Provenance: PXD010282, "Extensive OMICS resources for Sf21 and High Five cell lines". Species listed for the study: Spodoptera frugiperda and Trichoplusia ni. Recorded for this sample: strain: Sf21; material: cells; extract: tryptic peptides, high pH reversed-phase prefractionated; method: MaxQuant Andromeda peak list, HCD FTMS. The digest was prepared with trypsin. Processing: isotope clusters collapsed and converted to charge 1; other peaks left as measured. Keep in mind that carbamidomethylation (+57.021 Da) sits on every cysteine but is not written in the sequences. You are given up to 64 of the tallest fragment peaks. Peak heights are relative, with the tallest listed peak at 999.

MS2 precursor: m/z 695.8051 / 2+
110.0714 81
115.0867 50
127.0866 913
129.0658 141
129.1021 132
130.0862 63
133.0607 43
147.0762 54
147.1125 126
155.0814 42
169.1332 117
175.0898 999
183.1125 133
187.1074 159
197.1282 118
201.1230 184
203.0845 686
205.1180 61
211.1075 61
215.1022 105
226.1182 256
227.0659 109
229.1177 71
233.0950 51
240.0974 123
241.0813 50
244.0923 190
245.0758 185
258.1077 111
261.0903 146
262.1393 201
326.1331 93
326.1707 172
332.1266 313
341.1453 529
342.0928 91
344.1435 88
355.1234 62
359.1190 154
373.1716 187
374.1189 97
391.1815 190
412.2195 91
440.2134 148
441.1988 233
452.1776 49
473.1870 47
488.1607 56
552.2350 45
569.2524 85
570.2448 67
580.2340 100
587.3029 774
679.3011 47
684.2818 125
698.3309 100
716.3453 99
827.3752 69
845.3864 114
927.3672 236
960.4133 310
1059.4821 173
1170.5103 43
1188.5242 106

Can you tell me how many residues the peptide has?
12 residues.

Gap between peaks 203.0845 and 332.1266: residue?
With a residue mass of 129.0426, glutamate (E) matches the gap of 129.0421.

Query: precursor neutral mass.
1389.596 Da, the result of (m/z minus 1.00728) times 2.

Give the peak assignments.
y1 at 147.1125, y2 at 262.1393, y3 at 391.1815, y5 at 587.3029, y6 at 716.3453, y7 at 845.3864, y8 at 960.4133, y9 at 1059.4821, y10 at 1188.5242, b2 at 203.0845, b3 at 332.1266, y1-H2O at 129.1021, y1-NH3 at 130.0862, y3-H2O at 373.1716, y6-H2O at 698.3309, y7-H2O at 827.3752, y10-H2O at 1170.5103, a2 at 175.0898, int(PV-CO) at 169.1332, int(VD-CO) at 187.1074, int(PV) at 197.1282, int(EV-CO) at 201.1230, int(EV-H2O) at 211.1075, int(VD) at 215.1022, int(DE-H2O) at 227.0659, int(EV) at 229.1177, int(ME-CO) at 233.0950, int(DE) at 245.0758, int(ME) at 261.0903, int(EVD-H2O) at 326.1331, int(EPV) at 326.1707, int(EVD) at 344.1435, int(DEE) at 374.1189, int(PVED) at 441.1988, int(EVDE) at 473.1870

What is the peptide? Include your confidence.
AMEVDEEPVEDK, high, 99%

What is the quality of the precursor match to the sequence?
From the calculated m/z, 695.8058, an error of -1.0 ppm follows.